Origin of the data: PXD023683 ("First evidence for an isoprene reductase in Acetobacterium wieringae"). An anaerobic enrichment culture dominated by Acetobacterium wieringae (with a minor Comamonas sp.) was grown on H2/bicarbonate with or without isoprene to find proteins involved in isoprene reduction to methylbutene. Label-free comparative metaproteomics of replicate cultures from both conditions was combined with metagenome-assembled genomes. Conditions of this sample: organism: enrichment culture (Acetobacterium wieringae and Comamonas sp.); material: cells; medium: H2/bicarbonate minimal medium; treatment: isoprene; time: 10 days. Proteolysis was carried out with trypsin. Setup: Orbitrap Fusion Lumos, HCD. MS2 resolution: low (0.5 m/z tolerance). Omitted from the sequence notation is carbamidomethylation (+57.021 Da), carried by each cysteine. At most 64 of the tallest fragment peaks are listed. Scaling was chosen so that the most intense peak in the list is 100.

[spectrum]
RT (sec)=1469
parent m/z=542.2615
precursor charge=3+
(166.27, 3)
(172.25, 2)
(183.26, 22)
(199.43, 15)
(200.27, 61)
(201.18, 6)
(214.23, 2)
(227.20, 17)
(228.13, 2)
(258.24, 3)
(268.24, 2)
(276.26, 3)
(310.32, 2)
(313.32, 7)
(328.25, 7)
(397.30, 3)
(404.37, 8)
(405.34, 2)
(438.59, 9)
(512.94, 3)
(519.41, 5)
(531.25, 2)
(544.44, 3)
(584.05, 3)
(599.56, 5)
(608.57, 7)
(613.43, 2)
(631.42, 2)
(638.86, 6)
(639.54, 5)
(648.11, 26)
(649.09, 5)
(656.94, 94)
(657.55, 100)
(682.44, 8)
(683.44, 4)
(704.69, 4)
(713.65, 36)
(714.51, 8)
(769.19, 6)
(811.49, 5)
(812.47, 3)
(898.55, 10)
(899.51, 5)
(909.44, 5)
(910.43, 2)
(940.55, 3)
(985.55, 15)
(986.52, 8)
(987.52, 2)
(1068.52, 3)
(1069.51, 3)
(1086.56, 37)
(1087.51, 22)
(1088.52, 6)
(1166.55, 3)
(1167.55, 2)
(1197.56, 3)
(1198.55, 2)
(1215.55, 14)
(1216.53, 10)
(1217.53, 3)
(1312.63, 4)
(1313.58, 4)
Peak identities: 172.25 = a2, 183.26 = b2-NH3, 200.27 = b2, 258.24 = y2-H2O, 276.26 = y2, 313.32 = b3, 404.37 = y3, 405.34 = y3 iso1, 438.59 = y11+++, 519.41 = y4, 608.57 = y10++, 648.11 = y11-H2O++, 656.94 = y11++, 682.44 = y5, 683.44 = y5 iso1, 713.65 = y12++, 811.49 = y6, 812.47 = y6 iso1, 898.55 = y7, 899.51 = y7 iso1, 985.55 = y8, 986.52 = y8 iso1, 1086.56 = y9, 1087.51 = y9 iso1, 1215.55 = y10, 1216.53 = y10 iso1, 1312.63 = y11, 1313.58 = y11 iso1
Peptide matches:
1. AQIPETSSEYDKEK, probability 0.99
Modified residues: none | Molecular formula: C69H109N17O28 | Theoretical neutral mass: 1623.7628 Da | Error: -0.1 ppm | Bond coverage: 11 of 13 | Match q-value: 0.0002 | Observed mass: 1623.763 Da | Order not shown by the fragments: A1-Q2, E13-K14